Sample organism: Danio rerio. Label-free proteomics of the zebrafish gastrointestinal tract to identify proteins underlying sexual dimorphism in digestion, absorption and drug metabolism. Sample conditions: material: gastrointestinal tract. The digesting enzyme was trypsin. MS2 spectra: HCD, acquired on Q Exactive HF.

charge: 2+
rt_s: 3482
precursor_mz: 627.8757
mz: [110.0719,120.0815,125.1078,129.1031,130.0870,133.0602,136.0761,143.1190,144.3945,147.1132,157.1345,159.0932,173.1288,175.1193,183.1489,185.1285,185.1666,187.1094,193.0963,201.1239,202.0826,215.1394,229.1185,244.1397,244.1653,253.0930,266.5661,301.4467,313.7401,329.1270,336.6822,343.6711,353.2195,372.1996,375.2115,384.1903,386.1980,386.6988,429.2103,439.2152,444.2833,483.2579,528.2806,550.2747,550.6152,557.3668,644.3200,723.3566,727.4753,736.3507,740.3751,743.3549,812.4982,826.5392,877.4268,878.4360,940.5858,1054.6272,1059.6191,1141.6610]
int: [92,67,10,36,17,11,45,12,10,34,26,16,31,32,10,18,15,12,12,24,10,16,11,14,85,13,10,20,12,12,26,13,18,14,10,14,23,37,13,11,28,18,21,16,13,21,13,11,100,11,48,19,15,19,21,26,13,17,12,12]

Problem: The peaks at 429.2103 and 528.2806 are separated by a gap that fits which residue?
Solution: Difference 99.0703, in line with valine (V) (residue mass 99.0684).

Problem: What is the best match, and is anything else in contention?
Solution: LSNNVGLISLPK, probability 0.99

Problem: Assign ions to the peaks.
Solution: {"129.1031": "y1-H2O", "130.0870": "y1-NH3", "147.1132": "y1", "173.1288": "a2", "201.1239": "b2", "244.1653": "y2", "429.2103": "b4", "444.2833": "y4", "528.2806": "b5", "557.3668": "y5", "727.4753": "y7", "826.5392": "y8", "940.5858": "y9", "1054.6272": "y10", "1141.6610": "y11"}

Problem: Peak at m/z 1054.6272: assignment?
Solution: The peak at m/z 1054.6272 is y10: the last 10 residues (NNVGLISLPK), charge 1+.